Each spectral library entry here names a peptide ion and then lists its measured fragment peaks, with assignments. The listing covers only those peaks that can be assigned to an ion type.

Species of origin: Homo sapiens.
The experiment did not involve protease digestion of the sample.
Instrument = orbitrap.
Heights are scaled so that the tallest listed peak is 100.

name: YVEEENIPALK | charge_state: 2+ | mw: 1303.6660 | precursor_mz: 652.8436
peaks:
102.056 <10%>[imm(E)] 129.102 <8%>[y1-H2O] 136.076 <94%>[imm(Y)] 147.113 <5%>[y1] 169.097 <6%>[internal-PA] 201.124 <7%>[internal-VE-CO]
229.118 <4%>[internal-VE] 231.099 <3%>[internal-EE-CO] 235.145 <100%>[a2] 241.082 <5%>[internal-EE-H2O] 244.094 <3%>[internal-EN] 259.094 <4%>[internal-EE]
260.198 <9%>[y2] 263.140 <23%>[b2] 282.182 <9%>[internal-IPA] 331.235 <4%>[y3] 392.182 <5%>[b3] 410.276 <4%>[y4-H2O]
428.288 <96%>[y4] 486.221 <3%>[internal-EENI] 502.181 <4%>[internal-EEEN] 541.372 <6%>[y5] 655.420 <8%>[y6] 784.460 <14%>[y7]
913.501 <17%>[y8] 1024.528 <10%>[y9-H2O] 1042.543 <44%>[y9] 1141.611 <6%>[y10]
Estimated confidence: 99%

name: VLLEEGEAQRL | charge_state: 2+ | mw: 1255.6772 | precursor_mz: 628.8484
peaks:
185.165 <100%>[a2] 187.072 <3%>[internal-EG] 199.181 <10%>[internal-LL-CO] 213.160 <77%>[b2] 215.140 <19%>[internal-LE-CO] 227.176 <7%>[internal-LL]
243.134 <23%>[internal-LE] 259.093 <3%>[internal-EE] 288.205 <6%>[y2] 326.245 <9%>[b3] 356.220 <4%>[internal-LLE] 372.178 <5%>[internal-LEE]
416.264 <5%>[y3] 455.288 <4%>[b4] 487.300 <17%>[y4] 616.343 <8%>[y5] 673.364 <59%>[y6] 784.392 <7%>[y7-H2O]
802.407 <68%>[y7] 913.437 <11%>[y8-H2O] 931.450 <76%>[y8] 1044.532 <79%>[y9] 1157.615 <8%>[y10]
Estimated confidence: 99%

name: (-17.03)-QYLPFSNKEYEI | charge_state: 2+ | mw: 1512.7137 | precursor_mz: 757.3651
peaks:
120.081 <47%>[imm(F)] 132.102 <61%>[y1] 136.076 <89%>[imm(Y)] 243.134 <100%>[y2-H2O] 247.109 <16%>[a2] 275.105 <12%>[b2]
332.161 <30%>[internal-PFS] 388.188 <18%>[b3] 446.205 <28%>[internal-PFSN] 459.221 <29%>[internal-SNKE] 477.246 <12%>[internal-FSNK] 485.241 <16%>[b4]
563.778 <80%>[y9(2+)] 574.302 <40%>[internal-PFSNK] 632.314 <14%>[b5] 681.343 <30%>[y5] 703.344 <43%>[internal-PFSNKE] 864.424 <12%>[y7-H2O]
882.420 <66%>[y7] 1029.493 <42%>[y8] 1072.516 <18%>[b9-H2O] 1090.525 <71%>[b9] 1108.525 <55%>[y9-H2O] 1126.549 <63%>[y9]
1253.592 <20%>[b10]
Estimated confidence: 99%

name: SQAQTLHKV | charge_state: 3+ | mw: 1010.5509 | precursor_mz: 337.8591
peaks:
72.081 <100%>[imm(V)] 74.061 <8%>[imm(T)] 84.045 <23%>[imm(Q-NH3)] 84.082 <25%>[imm(K-NH3)] 86.097 <79%>[imm(L/I)] 110.072 <55%>[imm(H)]
118.087 <9%>[y1] 216.099 <22%>[b2] 246.182 <42%>[y2] 266.162 <45%>[y7(3+)] 352.199 <27%>[internal-TLH] 354.214 <14%>[y6-H2O(2+)]
383.241 <47%>[y3] 398.738 <13%>[y7(2+)] 454.254 <21%>[y8-NH3(2+)] 480.294 <16%>[internal-TLHK] 496.327 <14%>[y4] 597.376 <34%>[y5]
708.405 <59%>[y6-NH3]
Estimated confidence: 99%